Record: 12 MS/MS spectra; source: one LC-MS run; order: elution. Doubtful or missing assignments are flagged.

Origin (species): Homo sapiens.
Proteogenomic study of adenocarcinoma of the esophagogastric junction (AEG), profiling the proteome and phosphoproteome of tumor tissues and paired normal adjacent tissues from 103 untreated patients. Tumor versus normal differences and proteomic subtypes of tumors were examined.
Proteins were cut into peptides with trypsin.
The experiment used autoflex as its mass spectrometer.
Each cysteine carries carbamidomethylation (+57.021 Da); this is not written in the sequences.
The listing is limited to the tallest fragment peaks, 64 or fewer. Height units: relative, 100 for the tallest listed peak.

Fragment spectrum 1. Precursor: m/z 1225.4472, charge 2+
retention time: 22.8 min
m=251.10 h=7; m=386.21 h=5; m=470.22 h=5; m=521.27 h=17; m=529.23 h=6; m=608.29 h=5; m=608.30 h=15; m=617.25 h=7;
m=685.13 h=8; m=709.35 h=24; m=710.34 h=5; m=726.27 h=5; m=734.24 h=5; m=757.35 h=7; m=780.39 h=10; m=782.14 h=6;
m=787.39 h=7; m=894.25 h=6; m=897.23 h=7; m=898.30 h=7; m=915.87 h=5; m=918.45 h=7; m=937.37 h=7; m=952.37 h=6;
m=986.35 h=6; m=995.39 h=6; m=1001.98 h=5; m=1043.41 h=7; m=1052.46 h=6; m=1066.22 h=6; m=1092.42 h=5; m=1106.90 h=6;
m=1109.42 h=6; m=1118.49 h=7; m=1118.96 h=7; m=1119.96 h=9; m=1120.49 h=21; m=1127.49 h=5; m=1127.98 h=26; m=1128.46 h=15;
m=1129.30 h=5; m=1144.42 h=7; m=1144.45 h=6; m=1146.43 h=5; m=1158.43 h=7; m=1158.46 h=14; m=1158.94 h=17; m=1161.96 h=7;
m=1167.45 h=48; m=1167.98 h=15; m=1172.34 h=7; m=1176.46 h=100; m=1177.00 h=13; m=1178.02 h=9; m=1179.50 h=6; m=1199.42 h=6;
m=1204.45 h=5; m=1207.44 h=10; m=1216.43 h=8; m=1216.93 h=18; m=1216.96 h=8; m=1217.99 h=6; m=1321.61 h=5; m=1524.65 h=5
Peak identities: b2 at 251.10, y5 at 521.27, y6 at 608.30, y7 at 709.35, y8 at 780.39, b9 at 1129.30, precursor-H3PO4 2+ at 1176.46, precursor-NH3 2+ at 1216.93, y13 at 1321.61
What it could be:
1. YSIS[Phospho]S[Phospho]DNSDTTDSHATSTSASR 25%
2. YS[Phospho]ISS[Phospho]DNSDTTDSHATSTSASR 10%
3. YSISS[Phospho]DNS[Phospho]DTTDSHATSTSASR 10%
4. YS[Phospho]IS[Phospho]SDNSDTTDSHATSTSASR 10%
5. another sequence or form 45%

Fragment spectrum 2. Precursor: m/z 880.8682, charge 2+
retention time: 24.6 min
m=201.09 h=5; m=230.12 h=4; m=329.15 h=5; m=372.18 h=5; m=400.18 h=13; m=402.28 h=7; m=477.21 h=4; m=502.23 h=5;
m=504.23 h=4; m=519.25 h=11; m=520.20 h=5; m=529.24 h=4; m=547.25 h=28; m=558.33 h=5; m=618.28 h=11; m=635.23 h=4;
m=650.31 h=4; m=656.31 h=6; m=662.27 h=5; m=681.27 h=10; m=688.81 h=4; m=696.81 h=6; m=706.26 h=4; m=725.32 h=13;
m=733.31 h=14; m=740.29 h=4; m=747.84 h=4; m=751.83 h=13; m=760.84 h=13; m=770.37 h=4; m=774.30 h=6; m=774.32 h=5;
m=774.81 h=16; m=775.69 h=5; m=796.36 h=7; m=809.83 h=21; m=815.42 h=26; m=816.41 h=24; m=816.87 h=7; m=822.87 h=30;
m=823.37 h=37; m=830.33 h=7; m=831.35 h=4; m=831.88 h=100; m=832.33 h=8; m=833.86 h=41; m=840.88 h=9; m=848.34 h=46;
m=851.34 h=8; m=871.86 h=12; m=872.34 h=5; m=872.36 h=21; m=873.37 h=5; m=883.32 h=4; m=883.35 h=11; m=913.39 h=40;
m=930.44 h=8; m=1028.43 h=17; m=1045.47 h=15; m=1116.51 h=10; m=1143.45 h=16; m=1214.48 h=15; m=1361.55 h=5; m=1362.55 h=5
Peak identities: int(AAGE) at 329.15, b5 at 400.18, y3 at 402.28, a6 at 519.25, b6-H2O at 529.24, b6 at 547.25, y5-H3PO4 at 558.33, b7 at 618.28, y5 at 656.31, y11 2+ at 681.27, y12-H3PO4 2+ at 696.81, y13-H3PO4 2+ at 725.32, b8 at 733.31, y14-H3PO4 2+ at 760.84, y13 2+ at 774.32, y15-H3PO4 2+ at 796.36, y14 2+ at 809.83, y7-H3PO4 at 815.42, b9-H2O at 830.33, precursor-H3PO4 2+ at 831.88, b9 at 848.34, precursor-H2O 2+ at 871.86, precursor-NH3 2+ at 872.36, y7 at 913.39, y8-H3PO4 at 930.44, y8 at 1028.43, y9-H3PO4 at 1045.47, y10-H3PO4 at 1116.51, y9 at 1143.45, y10 at 1214.48, y11 at 1361.55, y11 13C at 1362.55
What it could be:
1. AAAGEFADDPCSS[Phospho]VKR 70%
2. AAAGEFADDPCS[Phospho]SVKR 25%

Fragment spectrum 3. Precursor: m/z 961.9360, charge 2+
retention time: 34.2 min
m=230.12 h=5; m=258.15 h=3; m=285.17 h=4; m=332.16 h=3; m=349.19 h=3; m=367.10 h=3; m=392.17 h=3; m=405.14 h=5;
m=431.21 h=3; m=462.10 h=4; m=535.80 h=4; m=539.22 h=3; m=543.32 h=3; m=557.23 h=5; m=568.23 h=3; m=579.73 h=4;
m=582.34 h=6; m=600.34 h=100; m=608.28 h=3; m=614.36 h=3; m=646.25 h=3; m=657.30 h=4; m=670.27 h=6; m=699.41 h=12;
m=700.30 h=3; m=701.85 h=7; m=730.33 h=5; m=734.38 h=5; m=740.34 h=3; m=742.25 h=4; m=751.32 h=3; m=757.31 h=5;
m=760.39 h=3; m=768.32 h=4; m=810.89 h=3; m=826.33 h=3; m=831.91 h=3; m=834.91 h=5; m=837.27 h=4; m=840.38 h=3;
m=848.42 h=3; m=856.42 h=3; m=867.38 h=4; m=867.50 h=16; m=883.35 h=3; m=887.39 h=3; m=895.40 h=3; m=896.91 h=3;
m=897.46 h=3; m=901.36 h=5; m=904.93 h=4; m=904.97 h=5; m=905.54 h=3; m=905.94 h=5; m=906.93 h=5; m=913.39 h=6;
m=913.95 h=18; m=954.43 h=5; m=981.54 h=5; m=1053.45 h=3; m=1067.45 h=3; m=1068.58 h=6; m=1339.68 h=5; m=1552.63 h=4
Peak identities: int(AQS[Phospho]) at 367.10, y5-H2O at 582.34, y5 at 600.34, b8-H3PO4 at 670.27, y6 at 699.41, b9-H2O at 837.27, y19-H3PO4 2+ at 856.42, y8 at 867.50, b11-H3PO4 at 901.36, y10 at 981.54, y11 at 1068.58
What it could be:
1. [Acetyl]-ASSAQS[Phospho]GGSSGGPAVPTVQR 75%
2. [Acetyl]-ASSAQSGGS[Phospho]SGGPAVPTVQR 10%
3. another sequence or form 15%

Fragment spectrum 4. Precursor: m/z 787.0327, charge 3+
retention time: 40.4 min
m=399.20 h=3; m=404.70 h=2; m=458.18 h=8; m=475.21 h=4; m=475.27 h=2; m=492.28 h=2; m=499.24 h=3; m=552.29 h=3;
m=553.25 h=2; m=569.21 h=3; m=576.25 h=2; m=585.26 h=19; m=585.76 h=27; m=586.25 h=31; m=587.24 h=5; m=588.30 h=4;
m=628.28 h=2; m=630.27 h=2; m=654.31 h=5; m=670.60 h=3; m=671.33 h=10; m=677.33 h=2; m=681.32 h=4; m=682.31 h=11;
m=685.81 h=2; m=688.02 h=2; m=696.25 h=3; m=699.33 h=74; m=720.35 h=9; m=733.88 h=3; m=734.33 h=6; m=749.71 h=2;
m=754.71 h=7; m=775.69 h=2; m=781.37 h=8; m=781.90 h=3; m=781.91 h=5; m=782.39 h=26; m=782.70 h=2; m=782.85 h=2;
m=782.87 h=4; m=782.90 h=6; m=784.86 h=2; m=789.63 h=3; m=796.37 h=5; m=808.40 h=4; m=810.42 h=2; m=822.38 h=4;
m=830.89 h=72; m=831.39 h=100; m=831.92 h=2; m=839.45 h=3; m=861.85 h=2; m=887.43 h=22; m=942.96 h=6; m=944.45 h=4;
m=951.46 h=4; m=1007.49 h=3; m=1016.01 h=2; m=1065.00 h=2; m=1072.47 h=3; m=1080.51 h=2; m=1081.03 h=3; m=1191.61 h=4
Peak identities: y7 2+ at 404.70, b4 at 458.18, b5-NH3 at 569.21, y10-H2O 2+ at 576.25, y10 2+ at 585.26, b5 at 586.25, a6 at 671.33, y18 3+ at 677.33, b6-H2O at 681.32, b6-NH3 at 682.31, b6 at 699.33, y19 3+ at 720.35, precursor-NH3 3+ at 781.37, y15-H3PO4 2+ at 781.91, b7 at 796.37, y7 at 808.40, y15-NH3 2+ at 822.38, y15 2+ at 830.89, y15 2+ 13C at 831.39, y16 2+ at 887.43, y17-NH3 2+ at 942.96, y17 2+ at 951.46
What it could be:
1. AEEQQLPPPLSPPS[Phospho]PSTPNHR 85%
2. another sequence or form 15%

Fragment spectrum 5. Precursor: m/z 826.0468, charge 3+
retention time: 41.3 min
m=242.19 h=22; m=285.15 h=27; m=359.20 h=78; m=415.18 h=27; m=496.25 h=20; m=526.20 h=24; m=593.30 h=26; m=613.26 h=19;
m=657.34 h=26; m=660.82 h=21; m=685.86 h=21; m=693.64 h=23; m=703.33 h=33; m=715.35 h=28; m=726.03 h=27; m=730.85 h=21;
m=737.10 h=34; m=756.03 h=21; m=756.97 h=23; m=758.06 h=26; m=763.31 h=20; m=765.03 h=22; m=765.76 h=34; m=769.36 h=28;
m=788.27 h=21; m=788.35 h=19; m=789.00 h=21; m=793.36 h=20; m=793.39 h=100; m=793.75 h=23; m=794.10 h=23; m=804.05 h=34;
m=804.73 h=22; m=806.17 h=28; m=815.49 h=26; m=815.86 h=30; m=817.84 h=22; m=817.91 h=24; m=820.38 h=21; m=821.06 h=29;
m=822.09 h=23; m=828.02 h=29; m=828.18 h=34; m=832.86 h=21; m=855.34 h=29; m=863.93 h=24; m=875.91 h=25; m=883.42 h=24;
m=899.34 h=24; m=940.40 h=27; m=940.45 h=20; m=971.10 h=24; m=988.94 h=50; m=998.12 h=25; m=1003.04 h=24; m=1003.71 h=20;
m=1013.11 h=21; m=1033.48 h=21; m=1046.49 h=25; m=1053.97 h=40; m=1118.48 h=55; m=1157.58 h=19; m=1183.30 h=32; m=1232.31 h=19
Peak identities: b2 at 242.19, y3 at 359.20, y4 at 526.20, y12 2+ at 703.33, y20 3+ at 788.35, precursor-H3PO4 3+ at 793.39, precursor-NH3 3+ at 820.38, b15 2+ at 875.91, y16 2+ at 940.40, y17 2+ at 988.94
What it could be:
1. IKEEPMEVDIQDSHVSIS[Phospho]PSR 75%
2. IKEEPMEVDIQDSHVS[Phospho]ISPSR 10%
3. another sequence or form 15%

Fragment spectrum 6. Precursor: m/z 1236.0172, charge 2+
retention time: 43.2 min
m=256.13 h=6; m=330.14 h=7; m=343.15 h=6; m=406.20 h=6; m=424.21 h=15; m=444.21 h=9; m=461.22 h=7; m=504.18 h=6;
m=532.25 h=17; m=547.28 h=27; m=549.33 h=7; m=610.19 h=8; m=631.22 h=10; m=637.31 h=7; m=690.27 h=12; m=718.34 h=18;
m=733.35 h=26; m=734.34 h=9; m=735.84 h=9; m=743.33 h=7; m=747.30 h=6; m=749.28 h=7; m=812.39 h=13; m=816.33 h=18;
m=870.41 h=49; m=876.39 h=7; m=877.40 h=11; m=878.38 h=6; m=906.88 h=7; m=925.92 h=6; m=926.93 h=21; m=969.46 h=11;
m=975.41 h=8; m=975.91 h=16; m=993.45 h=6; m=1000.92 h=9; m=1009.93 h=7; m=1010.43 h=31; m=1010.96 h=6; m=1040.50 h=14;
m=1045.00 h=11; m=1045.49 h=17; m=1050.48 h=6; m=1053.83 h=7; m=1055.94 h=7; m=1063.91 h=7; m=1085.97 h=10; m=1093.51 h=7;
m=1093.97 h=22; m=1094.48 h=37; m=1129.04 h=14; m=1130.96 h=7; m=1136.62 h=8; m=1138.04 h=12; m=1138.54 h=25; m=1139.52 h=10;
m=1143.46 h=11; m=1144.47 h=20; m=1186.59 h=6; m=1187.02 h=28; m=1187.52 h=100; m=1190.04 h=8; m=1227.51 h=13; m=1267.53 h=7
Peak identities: y3-NH3 at 330.14, b5-H3PO4 at 424.21, b5-H2O at 504.18, y5 at 547.28, b7 at 690.27, y7 at 733.35, b8 at 747.30, b9-H3PO4 at 816.33, y8 at 870.41, y9 at 969.46, y19 2+ at 975.41, y19 2+ 13C at 975.91, y20-H3PO4 2+ at 1009.93, y10 at 1040.50, y22-H3PO4 2+ at 1093.97, y22-H3PO4 2+ 13C at 1094.48, precursor-H3PO4 2+ at 1187.02, precursor-NH3 2+ at 1227.51
What it could be:
1. VSPAS[Phospho]PAGS[Phospho]PSADFAVHGESLGDR 65%
2. VSPAS[Phospho]PAGSPS[Phospho]ADFAVHGESLGDR 20%
3. another sequence or form 15%

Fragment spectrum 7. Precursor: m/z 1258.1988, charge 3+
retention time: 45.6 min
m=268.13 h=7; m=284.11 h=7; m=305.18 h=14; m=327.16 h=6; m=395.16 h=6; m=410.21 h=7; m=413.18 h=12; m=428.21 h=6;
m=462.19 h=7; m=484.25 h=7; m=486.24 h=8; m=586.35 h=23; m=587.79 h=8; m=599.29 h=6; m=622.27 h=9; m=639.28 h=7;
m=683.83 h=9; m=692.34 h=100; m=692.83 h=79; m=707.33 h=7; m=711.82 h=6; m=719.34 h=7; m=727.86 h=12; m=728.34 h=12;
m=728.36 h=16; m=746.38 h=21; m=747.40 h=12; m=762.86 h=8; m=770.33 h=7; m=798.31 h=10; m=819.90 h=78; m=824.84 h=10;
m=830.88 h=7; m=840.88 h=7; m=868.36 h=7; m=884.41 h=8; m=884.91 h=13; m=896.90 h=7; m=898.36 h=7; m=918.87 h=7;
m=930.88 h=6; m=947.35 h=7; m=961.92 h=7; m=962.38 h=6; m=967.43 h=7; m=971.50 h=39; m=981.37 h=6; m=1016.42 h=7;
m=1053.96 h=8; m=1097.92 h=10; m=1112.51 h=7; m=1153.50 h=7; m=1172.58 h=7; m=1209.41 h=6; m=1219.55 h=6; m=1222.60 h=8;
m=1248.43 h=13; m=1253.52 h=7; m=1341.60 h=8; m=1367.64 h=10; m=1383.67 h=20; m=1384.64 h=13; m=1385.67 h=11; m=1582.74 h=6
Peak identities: none made
What it could be: no confident match

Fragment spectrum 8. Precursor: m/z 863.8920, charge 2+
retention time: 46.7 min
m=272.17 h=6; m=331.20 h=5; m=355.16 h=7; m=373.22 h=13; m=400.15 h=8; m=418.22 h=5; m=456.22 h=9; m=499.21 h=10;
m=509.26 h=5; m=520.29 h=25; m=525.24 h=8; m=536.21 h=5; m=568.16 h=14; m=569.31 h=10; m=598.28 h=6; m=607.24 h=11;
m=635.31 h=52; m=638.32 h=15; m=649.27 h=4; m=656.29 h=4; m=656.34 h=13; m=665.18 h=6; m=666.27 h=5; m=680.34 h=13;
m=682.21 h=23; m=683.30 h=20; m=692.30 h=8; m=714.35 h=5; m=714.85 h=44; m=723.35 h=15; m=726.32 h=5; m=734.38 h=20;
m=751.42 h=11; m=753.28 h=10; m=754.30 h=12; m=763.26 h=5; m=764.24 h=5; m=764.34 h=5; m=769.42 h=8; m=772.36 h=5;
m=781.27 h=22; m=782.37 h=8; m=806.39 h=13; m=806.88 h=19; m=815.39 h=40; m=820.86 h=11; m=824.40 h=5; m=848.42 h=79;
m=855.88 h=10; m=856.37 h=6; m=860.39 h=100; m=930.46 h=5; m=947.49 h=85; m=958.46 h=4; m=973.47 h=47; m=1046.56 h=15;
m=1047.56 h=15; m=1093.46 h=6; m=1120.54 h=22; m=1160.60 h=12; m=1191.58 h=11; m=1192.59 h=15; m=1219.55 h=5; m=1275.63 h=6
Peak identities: y3 at 331.20, y4 at 418.22, b6-H3PO4 at 509.26, b5 at 536.21, b6 at 607.24, b7-H3PO4 at 656.34, y13 2+ at 680.34, y6 at 692.30, y14-H3PO4 2+ at 714.85, b8-H3PO4 at 769.42, y8 at 860.39, y9 at 973.47, y10 at 1120.54, y11 at 1191.58, y11 13C at 1192.59
What it could be:
1. LSS[Phospho]PAAFLPACNSPSK 95%

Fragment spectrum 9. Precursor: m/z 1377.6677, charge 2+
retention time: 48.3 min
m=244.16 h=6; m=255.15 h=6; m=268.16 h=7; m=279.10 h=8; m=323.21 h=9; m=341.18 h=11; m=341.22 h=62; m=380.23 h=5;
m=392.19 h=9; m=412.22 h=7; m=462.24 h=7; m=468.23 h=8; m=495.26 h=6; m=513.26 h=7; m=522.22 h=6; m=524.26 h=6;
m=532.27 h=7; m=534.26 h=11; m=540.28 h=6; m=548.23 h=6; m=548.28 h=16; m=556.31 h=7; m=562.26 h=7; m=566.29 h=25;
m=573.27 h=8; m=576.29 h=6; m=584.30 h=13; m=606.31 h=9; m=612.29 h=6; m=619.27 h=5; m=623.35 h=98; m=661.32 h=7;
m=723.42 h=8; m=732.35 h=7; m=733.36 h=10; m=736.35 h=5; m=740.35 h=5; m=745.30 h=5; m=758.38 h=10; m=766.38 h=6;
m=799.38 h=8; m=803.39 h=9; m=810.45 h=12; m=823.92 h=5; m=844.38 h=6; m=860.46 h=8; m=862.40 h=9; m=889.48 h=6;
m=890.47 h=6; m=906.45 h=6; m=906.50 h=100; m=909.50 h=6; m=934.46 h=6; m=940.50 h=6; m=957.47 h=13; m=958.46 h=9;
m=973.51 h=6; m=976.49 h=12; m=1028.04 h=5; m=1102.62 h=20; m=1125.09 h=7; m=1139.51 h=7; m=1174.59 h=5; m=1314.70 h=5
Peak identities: b2 at 279.10, y3-H2O at 323.21, y3 at 341.22, b3 at 392.19, int(PATAA) at 412.22, int(PSVPAN) at 566.29, y6 at 623.35, b6 at 661.32, b7 at 732.35, b8 at 803.39, y9-NH3 at 889.48, y9 at 906.50, b10-H2O at 957.47, y11 at 1102.62
What it could be:
1. YDIPATAATATS[Phospho]PTPNPVPSVPANPPK 50%
2. YDIPATAATATSPT[Phospho]PNPVPSVPANPPK 30%
3. YDIPATAATAT[Phospho]SPTPNPVPSVPANPPK 5%
4. another sequence or form 15%

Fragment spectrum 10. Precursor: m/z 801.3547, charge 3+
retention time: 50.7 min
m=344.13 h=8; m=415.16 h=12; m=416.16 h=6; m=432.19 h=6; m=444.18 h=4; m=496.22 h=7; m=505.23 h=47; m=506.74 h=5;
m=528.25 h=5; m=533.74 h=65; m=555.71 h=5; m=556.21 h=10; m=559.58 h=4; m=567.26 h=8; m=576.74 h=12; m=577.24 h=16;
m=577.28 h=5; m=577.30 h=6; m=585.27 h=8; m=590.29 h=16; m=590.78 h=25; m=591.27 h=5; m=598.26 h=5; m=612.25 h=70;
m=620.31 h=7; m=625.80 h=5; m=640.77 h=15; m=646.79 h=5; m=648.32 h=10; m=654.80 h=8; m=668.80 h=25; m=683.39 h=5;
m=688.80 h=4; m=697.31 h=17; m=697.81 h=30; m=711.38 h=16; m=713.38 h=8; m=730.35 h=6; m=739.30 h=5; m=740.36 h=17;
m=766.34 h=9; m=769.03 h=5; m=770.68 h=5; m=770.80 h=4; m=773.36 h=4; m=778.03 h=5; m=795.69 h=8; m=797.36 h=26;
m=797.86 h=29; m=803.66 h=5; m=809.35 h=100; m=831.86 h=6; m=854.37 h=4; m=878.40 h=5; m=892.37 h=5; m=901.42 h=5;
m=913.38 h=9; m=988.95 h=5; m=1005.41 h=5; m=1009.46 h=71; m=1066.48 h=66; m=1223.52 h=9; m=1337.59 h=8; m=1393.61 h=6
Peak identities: int(PMDA) at 415.16, y9-H2O 2+ at 496.22, y9 2+ at 505.23, int(PMDAL) at 528.25, y10 2+ at 533.74, b10 2+ at 576.74, b10 2+ 13C at 577.24, y5 at 577.30, int(PMDALG) at 585.27, y11 2+ at 590.29, b11 2+ at 612.25, y12 2+ at 625.80, b13-H3PO4 2+ at 648.32, b12 2+ at 668.80, b13-NH3 2+ at 688.80, b13 2+ at 697.31, b7-H3PO4 at 711.38, y6 at 740.36, precursor-NH3 3+ at 795.69, y7 at 797.36, b7 at 809.35, b16 2+ at 831.86, b17 2+ at 913.38, y9 at 1009.46, y10 at 1066.48, b11 at 1223.52, b13 at 1393.61
What it could be:
1. TGS[Phospho]RDVIPMDALGPDGYSTVDR 50%
2. T[Phospho]GSRDVIPMDALGPDGYSTVDR 35%

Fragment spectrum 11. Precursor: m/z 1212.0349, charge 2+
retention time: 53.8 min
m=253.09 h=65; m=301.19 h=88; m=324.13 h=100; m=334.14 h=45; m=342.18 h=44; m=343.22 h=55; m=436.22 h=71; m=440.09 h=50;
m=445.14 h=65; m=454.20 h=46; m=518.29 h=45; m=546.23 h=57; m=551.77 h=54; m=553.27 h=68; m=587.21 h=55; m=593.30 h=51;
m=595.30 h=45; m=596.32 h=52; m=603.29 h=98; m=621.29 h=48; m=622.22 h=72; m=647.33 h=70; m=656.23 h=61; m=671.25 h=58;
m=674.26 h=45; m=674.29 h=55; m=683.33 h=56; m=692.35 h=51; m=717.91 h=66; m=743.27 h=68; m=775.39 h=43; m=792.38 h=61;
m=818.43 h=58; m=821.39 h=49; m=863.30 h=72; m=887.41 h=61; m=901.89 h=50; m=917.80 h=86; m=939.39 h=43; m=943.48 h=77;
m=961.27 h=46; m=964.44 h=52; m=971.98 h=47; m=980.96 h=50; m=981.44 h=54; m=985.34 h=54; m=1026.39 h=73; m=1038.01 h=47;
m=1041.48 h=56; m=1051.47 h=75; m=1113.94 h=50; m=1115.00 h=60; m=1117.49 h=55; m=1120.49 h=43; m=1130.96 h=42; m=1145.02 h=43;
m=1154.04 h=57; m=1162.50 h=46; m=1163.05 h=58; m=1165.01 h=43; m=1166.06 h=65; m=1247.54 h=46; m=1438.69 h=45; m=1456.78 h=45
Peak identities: b2 at 253.09, b3 at 324.13, y4 at 518.29, a6 at 593.30, b6-H2O at 603.29, b6 at 621.29, y6 at 692.35, y7 at 821.39, y16 2+ at 901.89, y19-H2O 2+ at 1041.48, precursor-H3PO4 2+ at 1163.05
What it could be:
1. DHAPSIPTS[Phospho]PFGDSLESSTELR 45%
2. DHAPSIPTSPFGDS[Phospho]LESSTELR 30%
3. DHAPSIPT[Phospho]SPFGDSLESSTELR 15%
4. another sequence or form 10%

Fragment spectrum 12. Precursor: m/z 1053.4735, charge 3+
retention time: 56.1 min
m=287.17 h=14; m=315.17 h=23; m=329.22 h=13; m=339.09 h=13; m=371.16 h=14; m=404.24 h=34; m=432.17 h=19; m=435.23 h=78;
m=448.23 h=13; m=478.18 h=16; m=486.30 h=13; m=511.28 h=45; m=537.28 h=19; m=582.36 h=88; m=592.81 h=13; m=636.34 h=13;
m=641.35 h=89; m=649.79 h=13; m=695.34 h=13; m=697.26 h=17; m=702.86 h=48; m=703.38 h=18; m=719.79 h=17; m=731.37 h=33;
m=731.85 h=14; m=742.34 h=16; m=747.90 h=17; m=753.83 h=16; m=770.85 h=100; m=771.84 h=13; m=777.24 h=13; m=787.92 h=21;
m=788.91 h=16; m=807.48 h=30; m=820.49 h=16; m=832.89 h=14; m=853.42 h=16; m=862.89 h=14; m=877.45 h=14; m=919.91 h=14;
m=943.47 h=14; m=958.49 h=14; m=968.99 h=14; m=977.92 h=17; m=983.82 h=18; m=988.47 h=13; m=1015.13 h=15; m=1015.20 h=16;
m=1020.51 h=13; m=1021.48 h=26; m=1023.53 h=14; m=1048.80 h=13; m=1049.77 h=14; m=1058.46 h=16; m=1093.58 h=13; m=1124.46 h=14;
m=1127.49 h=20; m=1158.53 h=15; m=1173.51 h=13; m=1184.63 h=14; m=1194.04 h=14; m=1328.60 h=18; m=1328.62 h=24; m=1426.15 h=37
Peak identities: y7 2+ at 404.24, y10-NH3 2+ at 537.28, y5 at 582.36, y13 2+ at 742.34, y14 2+ at 770.85, y7 at 807.48
What it could be:
1. LSLTS[Phospho]DPEEGDPLALGPES[Phospho]PGEPQPPQLK 30%
2. LS[Phospho]LTSDPEEGDPLALGPES[Phospho]PGEPQPPQLK 20%
3. LSLT[Phospho]SDPEEGDPLALGPES[Phospho]PGEPQPPQLK 10%
4. another sequence or form 40%